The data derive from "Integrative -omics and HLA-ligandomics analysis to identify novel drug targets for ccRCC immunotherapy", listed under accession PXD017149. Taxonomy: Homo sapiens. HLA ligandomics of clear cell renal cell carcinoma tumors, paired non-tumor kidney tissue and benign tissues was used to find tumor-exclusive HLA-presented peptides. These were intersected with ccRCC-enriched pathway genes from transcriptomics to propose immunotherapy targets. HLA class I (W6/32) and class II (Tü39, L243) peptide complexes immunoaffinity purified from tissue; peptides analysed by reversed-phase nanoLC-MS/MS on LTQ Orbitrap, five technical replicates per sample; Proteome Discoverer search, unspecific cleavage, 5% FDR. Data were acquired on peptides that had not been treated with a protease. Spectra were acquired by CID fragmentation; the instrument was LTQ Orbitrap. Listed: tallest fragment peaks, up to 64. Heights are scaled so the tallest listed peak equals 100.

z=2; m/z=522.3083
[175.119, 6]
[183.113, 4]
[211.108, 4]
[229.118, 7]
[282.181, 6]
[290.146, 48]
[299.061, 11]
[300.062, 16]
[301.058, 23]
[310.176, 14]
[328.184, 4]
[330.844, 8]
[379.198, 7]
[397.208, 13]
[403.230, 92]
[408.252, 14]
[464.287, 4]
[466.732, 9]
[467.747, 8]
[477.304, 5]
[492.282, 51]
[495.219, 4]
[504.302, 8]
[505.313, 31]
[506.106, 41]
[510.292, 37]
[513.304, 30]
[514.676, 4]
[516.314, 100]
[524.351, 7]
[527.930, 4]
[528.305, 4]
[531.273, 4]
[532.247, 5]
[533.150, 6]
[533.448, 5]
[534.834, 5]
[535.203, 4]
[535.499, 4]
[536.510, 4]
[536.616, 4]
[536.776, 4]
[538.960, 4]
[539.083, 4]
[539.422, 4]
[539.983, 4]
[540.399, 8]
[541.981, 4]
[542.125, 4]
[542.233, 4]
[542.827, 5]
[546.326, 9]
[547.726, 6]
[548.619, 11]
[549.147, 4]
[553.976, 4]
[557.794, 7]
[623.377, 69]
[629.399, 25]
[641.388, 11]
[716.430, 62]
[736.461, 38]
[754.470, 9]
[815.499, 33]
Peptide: EVVSLLLDR - 0.99
PTMs: none; Formula: C46H82N12O15; Calculated mass: 1042.6023 Da; Matched intensity: 62%; Bonds covered: 7 of 8; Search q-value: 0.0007; Residues whose order the peaks leave open: E1-V2
Peak annotations: 175.119 y1 | 211.108 b2-H2O | 229.118 b2 | 290.146 y2 | 310.176 b3-H2O | 328.184 b3 | 397.208 b4-H2O | 403.230 y3 | 408.252 y7^2+ | 510.292 b5-H2O | 513.304 precursor-H2O^2+ | 516.314 y4 | 528.305 b5 | 623.377 b6-H2O | 629.399 y5 | 641.388 b6 | 716.430 y6 | 736.461 b7-H2O | 754.470 b7 | 815.499 y7